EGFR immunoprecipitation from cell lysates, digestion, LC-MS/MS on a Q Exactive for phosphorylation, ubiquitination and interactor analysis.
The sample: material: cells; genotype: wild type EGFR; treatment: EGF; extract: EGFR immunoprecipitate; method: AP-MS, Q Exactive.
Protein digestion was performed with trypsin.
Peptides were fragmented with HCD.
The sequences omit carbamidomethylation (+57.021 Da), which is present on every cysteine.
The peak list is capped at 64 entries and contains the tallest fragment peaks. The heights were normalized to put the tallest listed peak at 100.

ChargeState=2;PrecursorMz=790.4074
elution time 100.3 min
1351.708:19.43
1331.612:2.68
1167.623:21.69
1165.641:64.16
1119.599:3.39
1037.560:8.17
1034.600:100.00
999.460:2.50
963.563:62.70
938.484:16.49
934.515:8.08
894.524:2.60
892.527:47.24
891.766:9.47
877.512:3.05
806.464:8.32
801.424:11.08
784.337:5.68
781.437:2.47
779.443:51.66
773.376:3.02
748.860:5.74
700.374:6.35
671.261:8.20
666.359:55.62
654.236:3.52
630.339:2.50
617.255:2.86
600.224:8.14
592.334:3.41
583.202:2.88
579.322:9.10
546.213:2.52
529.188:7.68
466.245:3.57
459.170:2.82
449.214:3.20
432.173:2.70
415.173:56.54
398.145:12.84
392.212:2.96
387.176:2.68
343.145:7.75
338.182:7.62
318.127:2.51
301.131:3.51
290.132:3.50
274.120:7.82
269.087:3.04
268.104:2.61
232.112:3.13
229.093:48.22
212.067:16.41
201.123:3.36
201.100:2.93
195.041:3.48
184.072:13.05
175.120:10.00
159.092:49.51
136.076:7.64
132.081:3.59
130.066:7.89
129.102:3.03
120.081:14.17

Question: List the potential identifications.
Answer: NNWMAALISLQYR
Conf.: 99%

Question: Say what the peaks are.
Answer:
  136.08 immonium Y
  159.09 immonium W
  175.12 y1
  201.10 a2
  201.12 internal IS
  212.07 b2-NH3
  229.09 b2
  274.12 internal MAA
  290.13 internal WM-CO
  301.13 internal NW
  318.13 internal WM
  338.18 y2
  387.18 a3
  398.15 b3-NH3
  415.17 b3
  432.17 internal NWM
  449.21 y3-NH3
  466.25 y3
  529.19 b4-NH3
  546.21 b4
  579.32 y4
  600.22 b5-NH3
  617.26 b5
  666.36 y5
  671.26 b6-NH3
  779.44 y6
  784.34 b7-NH3
  892.53 y7
  963.56 y8
  1034.60 y9
  1165.64 y10
  1351.71 y11

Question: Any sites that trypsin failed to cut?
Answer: No missed sites.

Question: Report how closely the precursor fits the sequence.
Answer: theoretical_mz=790.4061; error=+1.6 ppm.

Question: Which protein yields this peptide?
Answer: Son of sevenless homolog 1 (SOS1, Q07889), residues 535 to 547.